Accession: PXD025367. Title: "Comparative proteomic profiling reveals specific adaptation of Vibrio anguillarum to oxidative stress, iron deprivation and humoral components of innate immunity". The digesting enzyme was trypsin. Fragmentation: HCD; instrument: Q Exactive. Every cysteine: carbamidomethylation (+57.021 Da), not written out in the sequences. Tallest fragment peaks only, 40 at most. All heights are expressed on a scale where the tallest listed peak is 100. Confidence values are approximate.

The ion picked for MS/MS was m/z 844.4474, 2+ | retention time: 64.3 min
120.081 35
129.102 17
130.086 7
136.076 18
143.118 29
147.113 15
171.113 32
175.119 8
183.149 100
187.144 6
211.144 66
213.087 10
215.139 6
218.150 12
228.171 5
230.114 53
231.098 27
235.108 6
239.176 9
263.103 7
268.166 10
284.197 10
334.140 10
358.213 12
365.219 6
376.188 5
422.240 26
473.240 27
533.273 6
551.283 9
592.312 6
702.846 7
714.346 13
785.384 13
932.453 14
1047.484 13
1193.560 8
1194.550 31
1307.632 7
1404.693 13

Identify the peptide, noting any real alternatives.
{"GLLPLFDFAYQ[+0.9840]GFAK": 0.90}

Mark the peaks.
internal LP-CO (183.15), internal LP (211.14), imm. F (120.08), b2 (171.11), y10 (1194.55), a2 (143.12), internal PLFD (473.24), y4 (422.24), imm. Y (136.08), y1-H2O (129.10), y1 (147.11), y8 (932.45), y6 (714.35), y9 (1047.48), y12 (1404.69), y7 (785.38), y2 (218.15), internal PLF (358.21), internal DFA (334.14), b3 (284.20), y5 (551.28), y12(2+) (702.85), internal FD (263.10), y1-NH3 (130.09), y11 (1307.63), y3 (365.22), internal AY (235.11), internal LFD (376.19)